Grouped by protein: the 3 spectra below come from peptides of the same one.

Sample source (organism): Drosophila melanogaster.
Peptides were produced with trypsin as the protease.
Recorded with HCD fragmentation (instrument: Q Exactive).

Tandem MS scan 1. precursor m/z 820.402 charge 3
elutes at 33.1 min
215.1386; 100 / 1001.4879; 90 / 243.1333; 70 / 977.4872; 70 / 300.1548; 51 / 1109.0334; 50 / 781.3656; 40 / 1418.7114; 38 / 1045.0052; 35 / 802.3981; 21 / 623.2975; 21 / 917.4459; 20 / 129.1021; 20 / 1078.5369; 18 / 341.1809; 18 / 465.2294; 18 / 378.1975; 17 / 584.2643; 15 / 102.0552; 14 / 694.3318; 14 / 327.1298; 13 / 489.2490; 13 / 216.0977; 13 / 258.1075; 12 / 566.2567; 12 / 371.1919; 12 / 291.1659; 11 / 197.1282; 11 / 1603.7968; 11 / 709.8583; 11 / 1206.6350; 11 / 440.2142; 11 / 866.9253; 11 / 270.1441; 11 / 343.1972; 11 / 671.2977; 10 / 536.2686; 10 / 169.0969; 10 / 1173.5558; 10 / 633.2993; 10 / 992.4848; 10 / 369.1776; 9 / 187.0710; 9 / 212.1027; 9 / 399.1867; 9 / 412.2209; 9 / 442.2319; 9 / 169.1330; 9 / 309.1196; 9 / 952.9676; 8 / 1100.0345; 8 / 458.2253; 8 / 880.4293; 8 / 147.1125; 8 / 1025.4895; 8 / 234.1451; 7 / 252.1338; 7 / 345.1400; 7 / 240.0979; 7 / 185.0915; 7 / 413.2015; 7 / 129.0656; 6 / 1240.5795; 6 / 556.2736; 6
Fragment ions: 147.11 is y1+ +K | 234.15 is y2+ +S | 291.17 is y3+ +G | 378.20 is y4+ +S | 465.23 is y5+ +S | 536.27 is y6+ +A | 623.30 is y7+ +S | 694.33 is y8+ +A | 781.37 is y9+ +S | 880.43 is y10+ +V | 977.49 is y11+ +P | 489.25 is y11++ | 1078.54 is y12+ +T | 1206.64 is y13+ +K | 1418.71 is y15+ +PD | 709.86 is y15++ | 1603.80 is y18+ +GGA | 802.40 is y18++ | 866.93 is y19++ +E | 917.45 is y20++ +T | 952.97 is y21++ +A | 1001.49 is y22++ +P | 1045.01 is y23++ +S | 1109.03 is y25++ +GA | 1173.56 is y26++ +E | 243.13 is b2+ +LE | 300.15 is b3+ +G | 371.19 is b4+ +A | 458.23 is b5+ +S | 129.10 is y1-H2O+ | 992.48 is y22-H2O++ | 1100.03 is y25-H2O++ | 440.21 is b5-H2O+ | 215.14 is a2+ | 343.20 is a4+ | 129.07 is internal GA | 169.10 is internal PA | 169.13 is internal PV-CO | 185.09 is internal SP | 187.07 is internal EG | 197.13 is internal PV | 216.10 is internal GAS | 240.10 is internal EGA-H2O | 252.13 is internal PAT-H2O | 258.11 is internal EGA | 270.14 is internal PAT | 341.18 is internal PDK | 345.14 is internal EGAS | 399.19 is internal PATE | 412.22 is internal APDK | 442.23 is internal PDKT | 102.06 is E immonium
Assignment: LEGASPATEGGAPDKTPVSASASSGSK - 0.99

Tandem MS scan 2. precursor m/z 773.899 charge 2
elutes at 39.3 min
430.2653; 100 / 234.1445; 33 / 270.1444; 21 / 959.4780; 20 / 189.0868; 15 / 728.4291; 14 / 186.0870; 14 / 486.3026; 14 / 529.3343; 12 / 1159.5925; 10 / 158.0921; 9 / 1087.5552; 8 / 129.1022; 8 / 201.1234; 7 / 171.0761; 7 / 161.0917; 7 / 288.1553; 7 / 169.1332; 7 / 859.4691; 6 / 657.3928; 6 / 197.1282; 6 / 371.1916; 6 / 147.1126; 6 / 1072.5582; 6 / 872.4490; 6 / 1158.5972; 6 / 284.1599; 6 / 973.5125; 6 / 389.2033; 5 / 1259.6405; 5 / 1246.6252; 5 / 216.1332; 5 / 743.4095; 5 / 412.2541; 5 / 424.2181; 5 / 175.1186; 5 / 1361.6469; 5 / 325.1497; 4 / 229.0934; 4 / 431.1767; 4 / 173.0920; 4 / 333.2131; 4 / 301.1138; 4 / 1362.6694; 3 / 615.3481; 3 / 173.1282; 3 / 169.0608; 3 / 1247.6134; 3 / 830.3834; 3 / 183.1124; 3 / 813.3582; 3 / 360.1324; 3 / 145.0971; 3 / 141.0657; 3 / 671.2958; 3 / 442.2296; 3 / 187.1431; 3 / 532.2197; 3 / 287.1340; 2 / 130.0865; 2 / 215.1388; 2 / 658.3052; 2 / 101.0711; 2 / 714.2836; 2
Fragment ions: 147.11 is y1+ +K | 234.14 is y2+ +S | 333.21 is y3+ +V | 430.27 is y4+ +P | 529.33 is y5+ +V | 657.39 is y6+ +Q | 728.43 is y7+ +A | 859.47 is y8+ +M | 973.51 is y9+ +N | 1087.56 is y10+ +N | 1158.60 is y11+ +A | 1259.64 is y12+ +T | 189.09 is b2+ +TS | 288.16 is b3+ +V | 389.20 is b4+ +T | 129.10 is y1-H2O+ | 130.09 is y1-NH3+ | 216.13 is y2-H2O+ | 412.25 is y4-H2O+ | 171.08 is b2-H2O+ | 270.14 is b3-H2O+ | 371.19 is b4-H2O+ | 442.23 is b5-H2O+ | 671.30 is b7-NH3+ | 161.09 is a2+ | 145.10 is internal TA-CO | 158.09 is internal AN-CO | 169.13 is internal VP-CO | 173.09 is internal TA | 173.13 is internal VT-CO | 183.11 is internal VT-H2O | 186.09 is internal AN | 197.13 is internal VP | 201.12 is internal VT | 229.09 is internal NN | 284.16 is internal PVS | 287.13 is internal TAN | 360.13 is internal NNM | 101.07 is Q immonium
Assignment: TSVTANNMAQVPVSK - 0.99

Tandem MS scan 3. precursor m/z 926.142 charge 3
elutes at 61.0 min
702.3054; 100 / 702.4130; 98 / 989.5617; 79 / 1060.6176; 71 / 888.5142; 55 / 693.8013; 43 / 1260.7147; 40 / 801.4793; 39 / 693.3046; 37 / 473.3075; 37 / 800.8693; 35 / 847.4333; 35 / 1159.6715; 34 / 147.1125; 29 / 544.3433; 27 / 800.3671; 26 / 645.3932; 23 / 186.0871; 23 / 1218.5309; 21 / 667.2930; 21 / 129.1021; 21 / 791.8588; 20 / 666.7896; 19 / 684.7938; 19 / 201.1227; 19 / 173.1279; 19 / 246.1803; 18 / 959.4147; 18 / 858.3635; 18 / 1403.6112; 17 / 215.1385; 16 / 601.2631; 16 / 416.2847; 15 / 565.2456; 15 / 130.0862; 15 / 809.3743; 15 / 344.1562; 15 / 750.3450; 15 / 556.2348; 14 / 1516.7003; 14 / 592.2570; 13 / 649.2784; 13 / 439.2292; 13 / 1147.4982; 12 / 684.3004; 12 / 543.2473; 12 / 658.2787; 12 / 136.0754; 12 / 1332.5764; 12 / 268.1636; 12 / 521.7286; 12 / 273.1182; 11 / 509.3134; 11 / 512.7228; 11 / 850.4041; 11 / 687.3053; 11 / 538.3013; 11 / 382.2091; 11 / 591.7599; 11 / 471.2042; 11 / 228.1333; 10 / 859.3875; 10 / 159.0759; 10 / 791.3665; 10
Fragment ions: 147.11 is y1+ +K | 246.18 is y2+ +V | 416.28 is y4+ +GL | 473.31 is y5+ +G | 544.34 is y6+ +A | 645.39 is y7+ +T | 702.41 is y8+ +G | 801.48 is y9+ +V | 888.51 is y10+ +S | 989.56 is y11+ +T | 1159.67 is y13+ +VA | 1260.71 is y14+ +T | 543.25 is b4+ | 687.31 is b6+ +GS | 344.16 is b6++ | 858.36 is b8+ +GN | 959.41 is b9+ +T | 1147.50 is b11+ +TS | 1218.53 is b12+ +A | 1332.58 is b13+ +N | 666.79 is b13++ | 1403.61 is b14+ +A | 702.31 is b14++ | 1516.70 is b15+ +L | 809.37 is b16++ +T | 129.10 is y1-H2O+ | 130.09 is y1-NH3+ | 471.20 is b9-H2O++ | 521.73 is b10-H2O++ | 565.25 is b11-H2O++ | 601.26 is b12-NH3++ | 658.28 is b13-NH3++ | 693.30 is b14-H2O++ | 693.80 is b14-NH3++ | 750.35 is b15-NH3++ | 800.37 is b16-H2O++ | 800.87 is b16-NH3++ | 850.40 is b17-NH3++ | 159.08 is internal SA | 173.13 is internal TV-CO | 186.09 is internal QG | 201.12 is internal TV | 215.14 is internal LT | 228.13 is internal GGL | 273.12 is internal QGS | 667.29 is b13++ 13C
Assignment: EREQGSGNTTSANALTVATSVGTAGGLVK - 0.99

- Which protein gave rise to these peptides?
  ENL/AF9-related, isoform B (ear, A0A0B4KG69).

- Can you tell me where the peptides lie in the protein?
  TSVTANNMAQVPVSK (217-231), EREQGSGNTTSANALTVATSVGTAGGLVK (310-338), LEGASPATEGGAPDKTPVSASASSGSK (560-586).

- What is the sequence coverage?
  Covered: 71 of 945 residues = 8%.